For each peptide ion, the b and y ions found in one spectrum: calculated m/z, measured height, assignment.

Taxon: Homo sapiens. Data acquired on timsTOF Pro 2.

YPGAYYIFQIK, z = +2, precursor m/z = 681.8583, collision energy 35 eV
```
388.26	999 y3
389.18	745 b4
552.25	636 b5
535.32	497 y4
811.47	490 y6
715.31	460 b6
1103.52	436 b9
648.41	375 y5
974.53	351 y7
1199.65	351 y10
1045.57	345 y8
975.46	315 b8
1102.59	315 y9
```

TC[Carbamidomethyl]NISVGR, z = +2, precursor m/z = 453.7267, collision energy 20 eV
```
645.37	999 y6
376.13	747 b3
489.21	611 b4
418.24	518 y4
576.24	492 b5
262.09	478 b2
331.21	460 y3
531.32	395 y5
805.40	237 y7
```

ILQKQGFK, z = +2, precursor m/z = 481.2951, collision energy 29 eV
```
735.41	999 y6
607.36	752 y5
351.20	679 y3
848.50	679 y7
479.26	635 y4
294.18	561 y2
815.48	426 b7
668.41	407 b6
611.39	284 b5
355.23	117 b3
```

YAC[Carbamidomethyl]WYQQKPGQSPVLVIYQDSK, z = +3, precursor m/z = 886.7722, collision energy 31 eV
```
753.38	999 y6
965.53	967 y8
903.94	753 b15(2+)
1010.01	737 b17(2+)
564.75	732 b8(2+)
640.29	689 y5
1039.55	689 y18(2+)
477.23	662 y4
872.34	625 b6
705.82	572 b11(2+)
1132.59	561 y19(2+)
829.96	523 y15(2+)
765.91	502 y14(2+)
958.02	502 y17(2+)
1213.09	502 b20(2+)
847.39	486 b14(2+)
395.14	475 b3
1064.60	475 y9
852.45	417 y7
1161.65	395 y10
744.28	363 b5
1212.60	347 y20(2+)
1000.40	246 b7
581.22	166 b4
581.33	112 y10(2+)
953.47	53 b16(2+)
```

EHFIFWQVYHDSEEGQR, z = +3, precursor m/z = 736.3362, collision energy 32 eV
```
267.11	999 b2
897.42	954 y14(2+)
430.71	894 b6(2+)
303.18	781 y2
860.41	721 b6
610.27	639 y10(2+)
479.20	608 y8(2+)
970.95	601 y15(2+)
705.32	593 y6
957.40	586 y8
924.40	579 b14(2+)
1120.47	571 y9
414.18	548 b3
674.30	488 y11(2+)
1087.54	473 b8
1219.53	466 y10
820.34	451 y7
840.87	451 y13(2+)
767.34	376 y12(2+)
527.26	323 b4
674.33	300 b5
```

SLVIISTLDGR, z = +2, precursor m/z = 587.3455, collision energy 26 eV
```
648.33	999 y6
300.19	881 b3
874.50	594 y8
561.30	507 y5
761.42	466 y7
973.57	456 y9
942.55	451 b9
413.28	389 b4
```

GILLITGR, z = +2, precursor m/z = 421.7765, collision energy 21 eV
```
672.44	999 y6
559.36	939 y5
397.28	811 b4
284.20	717 b3
446.27	603 y4
510.36	574 b5
333.19	539 y3
```

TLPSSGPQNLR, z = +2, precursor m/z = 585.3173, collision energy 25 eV
```
955.50	999 y9
215.14	524 b2
771.41	491 y7
858.44	458 y8
684.38	384 y6
627.36	380 y5
```

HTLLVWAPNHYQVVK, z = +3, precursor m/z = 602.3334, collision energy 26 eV
```
492.77	999 y8(2+)
528.29	932 y9(2+)
670.86	932 y11(2+)
834.47	927 y14(2+)
246.18	908 y2
564.35	879 b5
780.41	755 b13(2+)
621.32	702 y10(2+)
730.88	693 b12(2+)
783.94	511 y13(2+)
887.47	502 y7
821.47	478 b7
465.28	421 b4
585.31	416 b10(2+)
750.43	382 b6
984.53	282 y8
636.37	277 y5
```

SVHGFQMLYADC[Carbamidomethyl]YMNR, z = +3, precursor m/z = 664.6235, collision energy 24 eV
```
532.26	999 b9(2+)
625.29	972 b11(2+)
465.18	829 y7(2+)
567.77	811 b10(2+)
420.20	765 y3
429.67	765 y6(2+)
450.72	765 b8(2+)
372.15	756 y5(2+)
705.30	655 b12(2+)
852.35	614 b14(2+)
603.26	564 y9(2+)
583.27	550 y4
324.17	536 b3
900.44	490 b8
546.72	486 y8(2+)
929.36	486 y7
656.32	431 b6
787.36	399 b7
1092.42	390 y8
1063.50	371 b9
1205.51	371 y9
909.38	321 b15(2+)
743.30	234 y5
858.32	82 y6
```

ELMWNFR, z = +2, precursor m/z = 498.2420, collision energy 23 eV
```
622.31	999 y4
753.35	941 y5
436.23	761 y3
243.13	381 b2
374.17	251 b3
866.43	224 y6
```

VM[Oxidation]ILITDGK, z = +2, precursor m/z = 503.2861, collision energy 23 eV
```
759.46	999 y7
646.38	591 y6
473.28	451 b4
319.16	440 y3
906.50	423 y8
420.21	406 y4
247.11	384 b2
360.20	372 b3
204.13	355 y2
802.44	264 b7
586.36	238 b5
533.29	168 y5
687.41	118 b6
```